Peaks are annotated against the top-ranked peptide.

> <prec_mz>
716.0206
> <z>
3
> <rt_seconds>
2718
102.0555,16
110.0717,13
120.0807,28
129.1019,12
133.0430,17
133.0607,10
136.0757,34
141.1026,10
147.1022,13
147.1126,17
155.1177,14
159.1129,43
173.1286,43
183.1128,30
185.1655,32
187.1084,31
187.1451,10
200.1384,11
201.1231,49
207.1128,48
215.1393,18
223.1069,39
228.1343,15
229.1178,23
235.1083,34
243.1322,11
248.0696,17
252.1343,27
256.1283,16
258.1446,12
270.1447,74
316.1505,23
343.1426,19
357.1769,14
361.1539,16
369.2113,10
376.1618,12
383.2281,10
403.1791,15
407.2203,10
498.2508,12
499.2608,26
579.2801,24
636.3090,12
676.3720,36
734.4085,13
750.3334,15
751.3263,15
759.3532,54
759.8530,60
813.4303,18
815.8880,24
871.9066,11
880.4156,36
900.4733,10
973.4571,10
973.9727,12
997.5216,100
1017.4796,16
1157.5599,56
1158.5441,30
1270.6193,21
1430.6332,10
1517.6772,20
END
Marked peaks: 102.06 [immonium E] | 110.07 [immonium H] | 133.04 [immonium C(cam)] | 159.11 [internal SV-28] | 173.13 [a2] | 183.11 [b2-18] | 187.11 [internal SV] | 201.12 [b2] | 215.14 [internal EI-28] | 229.12 [internal VE] | 243.13 [internal EI] | 248.07 [internal SC(cam)] | 270.14 [b3-18] | 316.15 [internal SVE] | 343.14 [internal ISC(cam)-18] | 361.15 [internal ISC(cam)] | 369.21 [b4-18] | 376.16 [y2-17] | 403.18 [internal SSVE] | 407.22 [y6^2+] | 498.25 [b5-18] | 499.26 [y8^2+] | 579.28 [y9^2+] | 676.37 [y5] | 750.33 [y12-18^2+] | 759.35 [y12^2+] | 759.85 [y12^2+ isotope] | 813.43 [y6] | 815.89 [y13^2+] | 871.91 [y14-17^2+] | 880.42 [y14^2+] | 900.47 [y7] | 973.46 [y16^2+] | 997.52 [y8] | 1157.56 [y9] | 1270.62 [y10] | 1517.68 [y12]
ID: LSSVEISC(cam)IC(cam)PSHGLIW(diox)R
Confidence: 70%
Neutral mass: 2145.040 Da

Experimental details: Protease: trypsin. How were the spectra acquired? On Q Exactive HF, using HCD.